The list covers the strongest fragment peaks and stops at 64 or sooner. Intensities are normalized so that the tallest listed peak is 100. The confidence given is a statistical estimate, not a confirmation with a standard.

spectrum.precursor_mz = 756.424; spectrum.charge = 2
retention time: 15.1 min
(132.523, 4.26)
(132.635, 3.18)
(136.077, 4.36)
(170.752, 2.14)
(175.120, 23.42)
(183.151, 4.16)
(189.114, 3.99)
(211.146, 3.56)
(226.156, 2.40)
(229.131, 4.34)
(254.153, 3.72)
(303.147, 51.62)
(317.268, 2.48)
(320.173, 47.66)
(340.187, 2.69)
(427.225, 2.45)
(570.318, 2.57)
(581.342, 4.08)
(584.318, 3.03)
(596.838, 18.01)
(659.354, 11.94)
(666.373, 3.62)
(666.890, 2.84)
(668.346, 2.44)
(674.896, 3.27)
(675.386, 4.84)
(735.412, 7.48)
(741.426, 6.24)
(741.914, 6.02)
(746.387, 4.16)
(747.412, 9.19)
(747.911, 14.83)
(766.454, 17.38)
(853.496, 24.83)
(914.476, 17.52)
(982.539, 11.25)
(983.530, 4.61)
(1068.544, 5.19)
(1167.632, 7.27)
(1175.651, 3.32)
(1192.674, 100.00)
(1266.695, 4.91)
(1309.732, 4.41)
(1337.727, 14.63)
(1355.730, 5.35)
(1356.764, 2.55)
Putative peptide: YRPIESPAPGVVAR
P(correct): 0.99
Competing matches: n/a
Calculated monoisotopic mass: 1510.8256 Da; Matched intensity: 87%; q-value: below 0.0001; Measured neutral mass: 1510.833 Da
Identified fragments:
(132.523, 4.26) (?)
(132.635, 3.18) (?)
(136.077, 4.36) (imm(Y))
(170.752, 2.14) (?)
(175.120, 23.42) (y1)
(183.151, 4.16) (int(PI-CO))
(189.114, 3.99) (?)
(211.146, 3.56) (int(PI))
(226.156, 2.40) (?)
(229.131, 4.34) (y2-NH3)
(254.153, 3.72) (int(PGV))
(303.147, 51.62) (b2-NH3)
(317.268, 2.48) (?)
(320.173, 47.66) (b2)
(340.187, 2.69) (int(PIE))
(427.225, 2.45) (?)
(570.318, 2.57) (?)
(581.342, 4.08) (y6-NH3)
(584.318, 3.03) (b11++)
(596.838, 18.01) (y12++)
(659.354, 11.94) (b5)
(666.373, 3.62) (y13-NH3++)
(666.890, 2.84) (?)
(668.346, 2.44) (?)
(674.896, 3.27) (y13++)
(675.386, 4.84) (?)
(735.412, 7.48) (?)
(741.426, 6.24) (?)
(741.914, 6.02) (?)
(746.387, 4.16) (b6)
(747.412, 9.19) (prec-H2O++)
(747.911, 14.83) (prec-NH3++)
(766.454, 17.38) (y8)
(853.496, 24.83) (y9)
(914.476, 17.52) (b8)
(982.539, 11.25) (y10)
(983.530, 4.61) (?)
(1068.544, 5.19) (b10)
(1167.632, 7.27) (b11)
(1175.651, 3.32) (y12-NH3)
(1192.674, 100.00) (y12)
(1266.695, 4.91) (b12)
(1309.732, 4.41) (a13)
(1337.727, 14.63) (b13)
(1355.730, 5.35) (?)
(1356.764, 2.55) (?)

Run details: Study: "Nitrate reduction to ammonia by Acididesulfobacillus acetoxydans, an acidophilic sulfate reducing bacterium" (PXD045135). The material is from Acididesulfobacillus acetoxydans. Conditions of this sample: strain: DSM 29876; material: cells; medium: anoxic basal medium with glycerol and yeast extract; time: mid-exponential phase; treatment: sulfate as electron acceptor (20 mM sulfate). Enzymatic digestion was performed using trypsin. How were the spectra acquired? On Orbitrap Exploris 480, using HCD.